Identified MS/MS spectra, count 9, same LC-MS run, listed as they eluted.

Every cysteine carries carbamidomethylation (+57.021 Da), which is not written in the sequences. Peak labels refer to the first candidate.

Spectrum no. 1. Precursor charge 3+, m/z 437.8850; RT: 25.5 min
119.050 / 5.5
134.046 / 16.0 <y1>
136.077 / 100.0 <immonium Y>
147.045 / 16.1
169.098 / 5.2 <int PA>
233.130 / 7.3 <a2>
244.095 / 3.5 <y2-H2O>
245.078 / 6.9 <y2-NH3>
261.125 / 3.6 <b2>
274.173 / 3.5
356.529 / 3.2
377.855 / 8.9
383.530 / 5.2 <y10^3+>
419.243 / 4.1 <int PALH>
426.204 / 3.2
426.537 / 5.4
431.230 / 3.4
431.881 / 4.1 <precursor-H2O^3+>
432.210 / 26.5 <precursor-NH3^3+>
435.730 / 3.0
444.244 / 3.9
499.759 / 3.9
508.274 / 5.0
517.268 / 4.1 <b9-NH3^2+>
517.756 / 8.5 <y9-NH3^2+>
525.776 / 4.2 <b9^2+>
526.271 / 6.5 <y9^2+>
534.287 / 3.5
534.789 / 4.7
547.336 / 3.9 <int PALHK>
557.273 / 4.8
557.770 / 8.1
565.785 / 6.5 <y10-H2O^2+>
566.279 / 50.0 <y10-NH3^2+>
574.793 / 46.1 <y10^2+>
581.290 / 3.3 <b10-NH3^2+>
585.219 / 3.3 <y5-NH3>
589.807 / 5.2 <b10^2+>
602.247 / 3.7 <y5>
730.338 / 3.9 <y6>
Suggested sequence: YPALHKPENQD
P(correct): 99%
Other possibilities: -

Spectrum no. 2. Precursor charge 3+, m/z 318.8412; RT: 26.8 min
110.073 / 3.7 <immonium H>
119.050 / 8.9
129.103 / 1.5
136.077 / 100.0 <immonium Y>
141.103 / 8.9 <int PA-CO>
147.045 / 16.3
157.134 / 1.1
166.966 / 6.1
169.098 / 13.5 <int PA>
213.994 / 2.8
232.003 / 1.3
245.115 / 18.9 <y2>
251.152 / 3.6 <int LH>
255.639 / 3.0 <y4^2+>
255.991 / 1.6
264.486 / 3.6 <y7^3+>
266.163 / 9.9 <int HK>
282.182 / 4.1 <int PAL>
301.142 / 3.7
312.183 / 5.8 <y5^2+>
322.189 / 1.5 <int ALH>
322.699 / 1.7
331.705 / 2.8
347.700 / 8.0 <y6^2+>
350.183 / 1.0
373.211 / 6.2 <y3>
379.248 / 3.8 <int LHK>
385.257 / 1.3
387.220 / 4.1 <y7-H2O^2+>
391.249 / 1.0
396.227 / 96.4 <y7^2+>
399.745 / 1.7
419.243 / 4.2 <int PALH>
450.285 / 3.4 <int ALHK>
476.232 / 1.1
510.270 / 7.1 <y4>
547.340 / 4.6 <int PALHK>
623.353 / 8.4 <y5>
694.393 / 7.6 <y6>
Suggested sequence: YPALHKPE
P(correct): 99%
Other possibilities: -

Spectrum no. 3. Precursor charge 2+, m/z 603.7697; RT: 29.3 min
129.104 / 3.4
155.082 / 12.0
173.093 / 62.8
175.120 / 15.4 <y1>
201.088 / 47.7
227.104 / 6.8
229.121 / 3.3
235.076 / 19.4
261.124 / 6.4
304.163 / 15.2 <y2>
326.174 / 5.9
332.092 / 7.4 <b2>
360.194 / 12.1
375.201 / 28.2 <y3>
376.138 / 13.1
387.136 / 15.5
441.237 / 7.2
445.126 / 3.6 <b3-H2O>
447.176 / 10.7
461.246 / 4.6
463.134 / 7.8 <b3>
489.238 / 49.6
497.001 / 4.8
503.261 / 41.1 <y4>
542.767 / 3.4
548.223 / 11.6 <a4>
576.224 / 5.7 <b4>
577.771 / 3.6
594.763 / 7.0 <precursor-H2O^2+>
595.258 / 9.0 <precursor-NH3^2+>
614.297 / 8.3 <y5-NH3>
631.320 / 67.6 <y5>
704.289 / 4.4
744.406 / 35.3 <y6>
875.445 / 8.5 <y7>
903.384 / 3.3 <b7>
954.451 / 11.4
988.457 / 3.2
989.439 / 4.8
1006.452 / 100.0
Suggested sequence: (ac)-ECMLQQAER
P(correct): 99%
Other possibilities: -

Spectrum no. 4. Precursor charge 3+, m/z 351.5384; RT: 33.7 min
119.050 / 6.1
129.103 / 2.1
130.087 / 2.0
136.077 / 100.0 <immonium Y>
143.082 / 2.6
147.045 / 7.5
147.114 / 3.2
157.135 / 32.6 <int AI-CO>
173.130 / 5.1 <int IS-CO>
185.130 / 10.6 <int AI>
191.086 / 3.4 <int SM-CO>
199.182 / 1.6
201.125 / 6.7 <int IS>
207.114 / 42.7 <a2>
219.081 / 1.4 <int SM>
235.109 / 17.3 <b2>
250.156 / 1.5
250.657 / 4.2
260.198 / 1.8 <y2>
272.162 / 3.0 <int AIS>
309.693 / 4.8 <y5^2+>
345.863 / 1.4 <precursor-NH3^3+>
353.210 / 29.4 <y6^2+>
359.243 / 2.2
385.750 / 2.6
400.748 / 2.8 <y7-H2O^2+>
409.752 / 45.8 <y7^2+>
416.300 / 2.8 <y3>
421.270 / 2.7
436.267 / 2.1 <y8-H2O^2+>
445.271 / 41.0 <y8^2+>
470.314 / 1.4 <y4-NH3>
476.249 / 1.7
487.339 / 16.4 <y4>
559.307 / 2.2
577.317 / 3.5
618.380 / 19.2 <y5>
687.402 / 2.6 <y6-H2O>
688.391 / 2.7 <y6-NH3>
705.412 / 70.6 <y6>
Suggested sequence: YAISMARKI
P(correct): 99%
Other possibilities: -

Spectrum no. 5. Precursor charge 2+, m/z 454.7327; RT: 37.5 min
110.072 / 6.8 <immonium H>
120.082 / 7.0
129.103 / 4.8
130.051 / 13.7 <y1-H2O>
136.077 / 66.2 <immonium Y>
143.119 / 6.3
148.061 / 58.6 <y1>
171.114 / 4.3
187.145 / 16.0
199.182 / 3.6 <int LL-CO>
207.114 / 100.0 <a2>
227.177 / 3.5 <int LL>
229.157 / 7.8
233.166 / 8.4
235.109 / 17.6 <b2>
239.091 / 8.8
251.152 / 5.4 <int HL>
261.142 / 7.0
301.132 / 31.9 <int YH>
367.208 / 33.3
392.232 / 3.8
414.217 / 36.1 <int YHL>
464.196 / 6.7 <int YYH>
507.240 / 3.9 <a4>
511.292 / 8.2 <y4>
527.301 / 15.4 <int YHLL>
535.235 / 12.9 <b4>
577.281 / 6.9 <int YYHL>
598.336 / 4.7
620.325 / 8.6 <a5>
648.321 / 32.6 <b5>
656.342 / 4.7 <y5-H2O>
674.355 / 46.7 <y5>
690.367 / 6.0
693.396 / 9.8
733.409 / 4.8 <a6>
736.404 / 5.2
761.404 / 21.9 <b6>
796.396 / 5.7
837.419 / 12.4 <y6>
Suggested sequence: AYYHLLE
P(correct): 99%
Other possibilities: -

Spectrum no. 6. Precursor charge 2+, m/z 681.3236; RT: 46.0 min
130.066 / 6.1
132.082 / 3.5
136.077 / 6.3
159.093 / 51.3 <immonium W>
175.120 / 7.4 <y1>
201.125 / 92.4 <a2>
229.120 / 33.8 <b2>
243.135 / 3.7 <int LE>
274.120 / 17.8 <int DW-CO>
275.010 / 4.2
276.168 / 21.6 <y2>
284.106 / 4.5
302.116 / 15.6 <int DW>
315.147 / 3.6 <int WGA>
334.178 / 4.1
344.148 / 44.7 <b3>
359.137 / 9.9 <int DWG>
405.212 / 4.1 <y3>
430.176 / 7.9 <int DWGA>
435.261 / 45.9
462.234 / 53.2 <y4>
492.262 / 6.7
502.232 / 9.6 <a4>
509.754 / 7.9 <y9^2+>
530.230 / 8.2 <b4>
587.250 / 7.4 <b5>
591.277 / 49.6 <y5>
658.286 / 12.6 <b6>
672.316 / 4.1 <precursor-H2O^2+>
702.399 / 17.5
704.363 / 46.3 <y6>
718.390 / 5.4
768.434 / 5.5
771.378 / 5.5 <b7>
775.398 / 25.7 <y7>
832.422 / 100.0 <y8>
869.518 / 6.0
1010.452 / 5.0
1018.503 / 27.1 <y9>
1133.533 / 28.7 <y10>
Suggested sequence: DIDWGALEGETR
P(correct): 99%
Other possibilities: -

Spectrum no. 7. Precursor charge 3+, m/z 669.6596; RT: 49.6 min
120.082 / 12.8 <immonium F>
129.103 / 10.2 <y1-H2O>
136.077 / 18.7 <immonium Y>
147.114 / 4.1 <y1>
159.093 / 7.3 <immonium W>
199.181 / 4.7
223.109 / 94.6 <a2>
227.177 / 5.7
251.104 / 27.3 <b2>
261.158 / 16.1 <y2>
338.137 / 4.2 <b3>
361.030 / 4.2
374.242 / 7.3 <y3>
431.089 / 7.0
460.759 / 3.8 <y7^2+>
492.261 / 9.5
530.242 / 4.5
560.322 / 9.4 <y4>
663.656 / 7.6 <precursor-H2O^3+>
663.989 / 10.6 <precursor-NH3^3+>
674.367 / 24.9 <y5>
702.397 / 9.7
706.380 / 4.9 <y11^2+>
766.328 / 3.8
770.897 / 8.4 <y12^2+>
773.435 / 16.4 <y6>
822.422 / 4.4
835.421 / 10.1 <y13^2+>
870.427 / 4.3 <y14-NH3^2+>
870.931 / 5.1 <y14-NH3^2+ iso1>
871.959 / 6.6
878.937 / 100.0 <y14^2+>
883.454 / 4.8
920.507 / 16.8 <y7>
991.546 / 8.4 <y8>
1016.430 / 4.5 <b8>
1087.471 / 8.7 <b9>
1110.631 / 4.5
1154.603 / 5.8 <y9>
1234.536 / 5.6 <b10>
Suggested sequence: SYSEEEKYAFVNWINK
P(correct): 99%
Other possibilities: -

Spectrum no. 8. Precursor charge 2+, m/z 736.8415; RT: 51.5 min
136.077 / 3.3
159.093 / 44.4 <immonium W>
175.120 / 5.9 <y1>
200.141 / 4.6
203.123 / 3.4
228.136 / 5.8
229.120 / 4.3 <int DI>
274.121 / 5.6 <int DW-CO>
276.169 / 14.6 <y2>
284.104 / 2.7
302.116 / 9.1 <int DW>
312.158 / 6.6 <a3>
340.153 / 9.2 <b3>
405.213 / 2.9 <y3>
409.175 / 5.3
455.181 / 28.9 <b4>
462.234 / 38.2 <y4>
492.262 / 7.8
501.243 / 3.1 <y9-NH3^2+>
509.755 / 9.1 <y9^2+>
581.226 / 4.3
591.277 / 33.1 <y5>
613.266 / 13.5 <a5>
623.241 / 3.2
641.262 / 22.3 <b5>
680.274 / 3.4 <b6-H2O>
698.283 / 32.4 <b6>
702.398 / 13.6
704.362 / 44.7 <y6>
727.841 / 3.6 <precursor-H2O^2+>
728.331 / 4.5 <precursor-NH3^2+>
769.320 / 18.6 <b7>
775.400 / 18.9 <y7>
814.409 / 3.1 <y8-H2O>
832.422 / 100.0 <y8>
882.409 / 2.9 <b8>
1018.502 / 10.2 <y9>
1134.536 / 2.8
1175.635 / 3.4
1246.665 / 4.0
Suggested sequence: (pyro)-QDIDWGALEGETR
P(correct): 99%
Other possibilities: -

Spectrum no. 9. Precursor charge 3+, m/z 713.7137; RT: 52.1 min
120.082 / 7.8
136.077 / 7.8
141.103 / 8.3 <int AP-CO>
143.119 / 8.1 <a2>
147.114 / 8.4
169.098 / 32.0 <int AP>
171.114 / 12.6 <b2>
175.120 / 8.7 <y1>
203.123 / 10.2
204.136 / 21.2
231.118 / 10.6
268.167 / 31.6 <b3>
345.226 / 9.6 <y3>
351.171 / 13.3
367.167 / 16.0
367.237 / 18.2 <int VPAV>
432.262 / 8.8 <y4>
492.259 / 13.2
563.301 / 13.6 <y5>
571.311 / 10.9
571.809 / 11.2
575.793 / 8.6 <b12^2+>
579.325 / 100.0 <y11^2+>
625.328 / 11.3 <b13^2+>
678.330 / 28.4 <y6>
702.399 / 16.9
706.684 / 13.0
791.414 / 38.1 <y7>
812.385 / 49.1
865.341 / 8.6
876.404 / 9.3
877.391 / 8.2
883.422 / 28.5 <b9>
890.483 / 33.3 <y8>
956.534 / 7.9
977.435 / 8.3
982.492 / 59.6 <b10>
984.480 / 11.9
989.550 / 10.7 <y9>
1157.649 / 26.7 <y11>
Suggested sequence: VAPKGDEEGVPAVVIDMSGLR
P(correct): 99%
Other possibilities: -

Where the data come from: Organism of origin: Homo sapiens. The spectra were recorded with HCD fragmentation.